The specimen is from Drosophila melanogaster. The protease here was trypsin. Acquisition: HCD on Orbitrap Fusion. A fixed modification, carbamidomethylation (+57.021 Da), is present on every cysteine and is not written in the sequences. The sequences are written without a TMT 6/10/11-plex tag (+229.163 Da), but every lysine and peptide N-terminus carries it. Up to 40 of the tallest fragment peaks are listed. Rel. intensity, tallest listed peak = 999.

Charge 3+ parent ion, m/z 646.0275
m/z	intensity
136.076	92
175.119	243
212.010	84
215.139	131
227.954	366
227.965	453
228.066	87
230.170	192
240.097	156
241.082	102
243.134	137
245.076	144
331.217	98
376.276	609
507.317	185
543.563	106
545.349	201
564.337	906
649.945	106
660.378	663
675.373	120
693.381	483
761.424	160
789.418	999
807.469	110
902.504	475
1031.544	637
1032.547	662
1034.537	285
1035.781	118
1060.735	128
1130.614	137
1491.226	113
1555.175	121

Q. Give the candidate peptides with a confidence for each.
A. {"TLTDELEVIEGMK": 0.99}

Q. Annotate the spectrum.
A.
* 376.276 = y1 +K
* 507.317 = y2 +M
* 564.337 = y3 +G
* 693.381 = y4 +E
* 331.217 = b1 +T
* 545.349 = b3 +LT
* 660.378 = b4 +D
* 789.418 = b5 +E
* 902.504 = b6 +L
* 1031.544 = b7 +E
* 1130.614 = b8 +V
* 675.373 = y4-H2O
* 761.424 = a5
* 215.139 = LT internal
* 243.134 = EL internal
* 245.076 = DE internal
* 230.170 = whole tag
* 1032.547 = b7 iso1

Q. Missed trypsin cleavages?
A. Zero.

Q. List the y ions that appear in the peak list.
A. y1, y2, y3 and y4.